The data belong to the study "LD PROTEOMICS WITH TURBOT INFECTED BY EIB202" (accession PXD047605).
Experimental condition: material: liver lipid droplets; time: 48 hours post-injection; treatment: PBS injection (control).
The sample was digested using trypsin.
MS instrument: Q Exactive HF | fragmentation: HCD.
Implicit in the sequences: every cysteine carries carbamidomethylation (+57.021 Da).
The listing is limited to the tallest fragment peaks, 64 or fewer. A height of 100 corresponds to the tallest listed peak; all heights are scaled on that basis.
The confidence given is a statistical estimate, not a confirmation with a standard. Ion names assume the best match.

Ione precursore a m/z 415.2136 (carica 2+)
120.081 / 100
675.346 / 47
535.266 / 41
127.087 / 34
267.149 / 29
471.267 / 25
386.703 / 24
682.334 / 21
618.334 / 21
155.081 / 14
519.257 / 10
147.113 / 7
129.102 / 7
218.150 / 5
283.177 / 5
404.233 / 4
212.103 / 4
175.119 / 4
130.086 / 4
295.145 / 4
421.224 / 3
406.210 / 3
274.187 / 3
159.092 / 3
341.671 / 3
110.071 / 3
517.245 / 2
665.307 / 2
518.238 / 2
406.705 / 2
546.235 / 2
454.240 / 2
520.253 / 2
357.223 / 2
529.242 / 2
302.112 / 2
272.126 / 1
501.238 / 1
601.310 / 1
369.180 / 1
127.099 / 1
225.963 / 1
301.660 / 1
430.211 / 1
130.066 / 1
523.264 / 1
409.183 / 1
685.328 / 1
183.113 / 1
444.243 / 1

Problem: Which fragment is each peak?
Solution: 127.087 a(2), 129.102 y(1)-18, 130.086 y(1)-17, 147.113 y(1), 155.081 b(2), 159.092 imm. W, 212.103 b(3), 218.150 y(2), 272.126 GVD internal, 302.112 DW internal, 369.180 PGVD internal, 386.703 y(7)^2, 404.233 y(3), 406.210 prec-18^2, 406.705 prec-17^2, 519.257 y(4), 665.307 b(7)-18, 675.346 y(6)

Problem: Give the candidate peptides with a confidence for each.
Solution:
* GPGVDWAK (confidence 0.99)